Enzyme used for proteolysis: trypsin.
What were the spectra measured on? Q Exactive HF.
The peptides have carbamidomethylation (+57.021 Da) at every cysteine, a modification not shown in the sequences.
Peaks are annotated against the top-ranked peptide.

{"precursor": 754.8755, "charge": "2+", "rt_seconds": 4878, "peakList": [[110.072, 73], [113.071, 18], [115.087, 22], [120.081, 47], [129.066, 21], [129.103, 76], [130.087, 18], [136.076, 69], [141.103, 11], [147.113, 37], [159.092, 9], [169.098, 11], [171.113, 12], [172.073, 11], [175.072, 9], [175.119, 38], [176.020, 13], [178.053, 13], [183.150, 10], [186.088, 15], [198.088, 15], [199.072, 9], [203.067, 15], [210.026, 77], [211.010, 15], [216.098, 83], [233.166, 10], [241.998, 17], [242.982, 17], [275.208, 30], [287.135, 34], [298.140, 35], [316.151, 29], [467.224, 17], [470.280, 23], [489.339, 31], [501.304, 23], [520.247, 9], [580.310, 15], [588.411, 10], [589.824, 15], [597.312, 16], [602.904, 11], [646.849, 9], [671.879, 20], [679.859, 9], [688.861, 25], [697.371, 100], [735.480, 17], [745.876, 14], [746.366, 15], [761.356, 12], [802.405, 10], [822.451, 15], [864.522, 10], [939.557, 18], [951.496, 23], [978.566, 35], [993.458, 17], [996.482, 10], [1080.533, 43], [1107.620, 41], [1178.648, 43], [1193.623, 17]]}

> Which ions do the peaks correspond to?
{"697.371": "y11 2+", "136.076": "immonium Y", "1080.533": "y8", "175.119": "y1", "298.140": "b3-H2O", "287.135": "y2-NH3", "316.151": "b3", "688.861": "y11-NH3 2+", "951.496": "y7", "1193.623": "y9", "467.224": "y3", "597.312": "y9 2+", "203.067": "b2", "822.451": "y6", "746.366": "p-NH3 2+", "580.310": "y4", "745.876": "p-H2O 2+", "175.072": "a2"}

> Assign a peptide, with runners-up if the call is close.
1) DSLLEENKIYER | 0.90

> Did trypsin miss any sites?
The number of missed sites is 1: after K8.

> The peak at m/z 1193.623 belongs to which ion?
Assignment for m/z 1193.623: y9, i.e. the last 9 residues (LEENKIYER), charge 1+.

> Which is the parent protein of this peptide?
Filaggrin (FLG, P20930), residues 248 to 259.

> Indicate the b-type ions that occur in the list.
b2 and b3.